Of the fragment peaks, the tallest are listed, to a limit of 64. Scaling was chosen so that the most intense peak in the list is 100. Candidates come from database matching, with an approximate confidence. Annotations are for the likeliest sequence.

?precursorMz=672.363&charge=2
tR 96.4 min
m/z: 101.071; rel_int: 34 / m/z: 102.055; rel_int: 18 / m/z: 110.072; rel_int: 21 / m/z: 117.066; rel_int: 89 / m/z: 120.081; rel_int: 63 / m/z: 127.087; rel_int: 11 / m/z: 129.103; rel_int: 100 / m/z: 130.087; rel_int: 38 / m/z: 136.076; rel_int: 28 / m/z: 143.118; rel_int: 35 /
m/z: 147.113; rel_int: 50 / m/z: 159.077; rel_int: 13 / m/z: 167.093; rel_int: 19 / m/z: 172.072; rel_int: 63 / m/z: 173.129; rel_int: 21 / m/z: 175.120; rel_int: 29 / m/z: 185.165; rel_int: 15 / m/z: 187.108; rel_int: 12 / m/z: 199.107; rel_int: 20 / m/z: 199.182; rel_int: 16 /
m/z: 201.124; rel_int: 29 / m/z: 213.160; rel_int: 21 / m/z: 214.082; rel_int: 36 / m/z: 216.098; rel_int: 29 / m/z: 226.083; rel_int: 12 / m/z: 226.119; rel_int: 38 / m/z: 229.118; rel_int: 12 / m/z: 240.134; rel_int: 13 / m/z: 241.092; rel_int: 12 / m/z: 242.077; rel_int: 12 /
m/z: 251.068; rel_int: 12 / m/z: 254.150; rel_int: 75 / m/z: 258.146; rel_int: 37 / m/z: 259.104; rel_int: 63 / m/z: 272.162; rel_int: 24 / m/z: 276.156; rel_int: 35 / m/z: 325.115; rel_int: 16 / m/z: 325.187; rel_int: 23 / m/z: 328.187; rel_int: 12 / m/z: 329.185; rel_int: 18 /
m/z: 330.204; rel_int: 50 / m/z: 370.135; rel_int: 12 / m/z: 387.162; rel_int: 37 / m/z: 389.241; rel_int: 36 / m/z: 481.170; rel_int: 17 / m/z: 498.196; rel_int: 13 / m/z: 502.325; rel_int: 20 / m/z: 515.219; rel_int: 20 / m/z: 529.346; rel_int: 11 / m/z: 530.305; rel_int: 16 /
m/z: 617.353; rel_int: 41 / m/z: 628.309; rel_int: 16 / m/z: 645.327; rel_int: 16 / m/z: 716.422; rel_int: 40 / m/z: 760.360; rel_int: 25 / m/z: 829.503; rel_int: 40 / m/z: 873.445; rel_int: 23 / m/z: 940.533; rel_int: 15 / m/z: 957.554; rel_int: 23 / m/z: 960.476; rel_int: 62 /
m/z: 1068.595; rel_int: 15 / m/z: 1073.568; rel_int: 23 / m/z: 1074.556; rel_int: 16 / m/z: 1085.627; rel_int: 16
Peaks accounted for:
y1 +K: 147.11
y2 +E: 276.16
y3 +I: 389.24
y4 +I: 502.33
y5 +D: 617.35
y6 +V: 716.42
y7 +L: 829.50
y8 +Q: 957.55
y9 +Q: 1085.63
b2 +(cam)-SN: 259.10
b3 +Q: 387.16
b4 +Q: 515.22
b5 +L: 628.31
y1-H2O: 129.10
y1-NH3: 130.09
y2-H2O: 258.15
y8-NH3: 940.53
y9-NH3: 1068.60
b2-H2O: 241.09
b2-NH3: 242.08
b3-NH3: 370.14
b4-NH3: 498.20
a1: 117.07
internal LVD: 328.19
imm Q: 101.07
imm E: 102.06
Assignment: (cam)-SNQQLVDIIEK
Conf.: 60%
Other contenders: none of these (confidence 40%)
Observed mass: 1342.711 Da

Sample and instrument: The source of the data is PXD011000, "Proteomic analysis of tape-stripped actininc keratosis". The sample originates from Homo sapiens. Experimental condition: material: skin stratum corneum (tape strip); clinical group: actinic keratosis lesion. The enzyme used for digestion was trypsin. Instrument used: Q Exactive. Fragmentation used: HCD.